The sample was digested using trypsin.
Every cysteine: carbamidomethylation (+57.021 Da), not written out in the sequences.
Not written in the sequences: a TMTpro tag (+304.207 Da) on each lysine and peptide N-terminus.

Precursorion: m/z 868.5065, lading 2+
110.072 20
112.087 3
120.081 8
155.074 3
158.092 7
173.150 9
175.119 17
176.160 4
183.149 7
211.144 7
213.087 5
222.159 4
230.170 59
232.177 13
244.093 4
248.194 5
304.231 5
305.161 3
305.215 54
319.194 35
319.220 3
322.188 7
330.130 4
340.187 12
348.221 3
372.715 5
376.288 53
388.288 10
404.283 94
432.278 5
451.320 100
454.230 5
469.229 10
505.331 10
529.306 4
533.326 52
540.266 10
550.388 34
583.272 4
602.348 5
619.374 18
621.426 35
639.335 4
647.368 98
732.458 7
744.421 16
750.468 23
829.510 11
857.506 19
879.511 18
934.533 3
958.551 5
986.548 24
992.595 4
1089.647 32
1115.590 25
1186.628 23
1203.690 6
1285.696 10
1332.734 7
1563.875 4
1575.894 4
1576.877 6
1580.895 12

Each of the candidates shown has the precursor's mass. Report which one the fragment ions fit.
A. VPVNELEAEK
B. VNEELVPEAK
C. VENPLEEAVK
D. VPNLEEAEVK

Option C, VENPLEEAVK. The number of matched b and y ions is 4 for A, 6 for B, 19 for C and 10 for D.

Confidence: 0.99
Assigned peaks: {"451.320": "y(1)", "550.388": "y(2)", "621.426": "y(3)", "750.468": "y(4)", "879.511": "y(5)", "992.595": "y(6)", "1089.647": "y(7)", "1203.690": "y(8)", "602.348": "y(8)^2", "1332.734": "y(9)", "404.283": "b(1)", "533.326": "b(2)", "647.368": "b(3)", "744.421": "b(4)", "857.506": "b(5)", "986.548": "b(6)", "1115.590": "b(7)", "1186.628": "b(8)", "1285.696": "b(9)", "732.458": "y(4)-18", "376.288": "a(1)", "505.331": "a(2)", "619.374": "a(3)", "829.510": "a(5)", "958.551": "a(6)", "183.149": "int(PL-28)", "211.144": "int(PL)", "244.093": "int(EN)", "330.130": "int(EEA)", "340.187": "int(PLE)", "454.230": "int(ENPL)", "469.229": "int(PLEE)", "540.266": "int(PLEEA)", "639.335": "int(PLEEAV)", "305.215": "intact tag"}